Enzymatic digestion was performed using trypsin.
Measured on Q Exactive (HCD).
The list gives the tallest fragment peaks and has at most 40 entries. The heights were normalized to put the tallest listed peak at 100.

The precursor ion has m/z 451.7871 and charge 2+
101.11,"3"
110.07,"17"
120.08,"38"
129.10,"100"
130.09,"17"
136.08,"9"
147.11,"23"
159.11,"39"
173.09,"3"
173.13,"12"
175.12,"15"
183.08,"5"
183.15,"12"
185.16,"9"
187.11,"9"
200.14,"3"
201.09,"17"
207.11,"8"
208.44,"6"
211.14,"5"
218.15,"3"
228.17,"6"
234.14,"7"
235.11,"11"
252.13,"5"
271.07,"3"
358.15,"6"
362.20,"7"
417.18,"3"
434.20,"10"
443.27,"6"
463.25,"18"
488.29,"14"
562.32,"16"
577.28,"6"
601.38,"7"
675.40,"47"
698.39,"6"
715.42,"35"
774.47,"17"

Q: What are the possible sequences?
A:
1. KVIVTGASK [confident]

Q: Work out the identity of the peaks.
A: y1 147.11, y2 234.14, y4 362.20, y5 463.25, y6 562.32, y7 675.40, y8 774.47, b2 228.17, y1-H2O 129.10, y1-NH3 130.09, y4-NH3 2+ 173.09, b2-NH3 211.14, a1 101.11, p-NH3 2+ 443.27

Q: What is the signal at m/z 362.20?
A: Ion y4 is the peak at m/z 362.20: the last 4 residues (GASK), charge 1+.

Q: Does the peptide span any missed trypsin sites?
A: Yes; the enzyme missed 1, after K1.

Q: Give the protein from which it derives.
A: 11-beta-hydroxysteroid dehydrogenase 1 (HSD11B1, P28845), residues 36 to 44.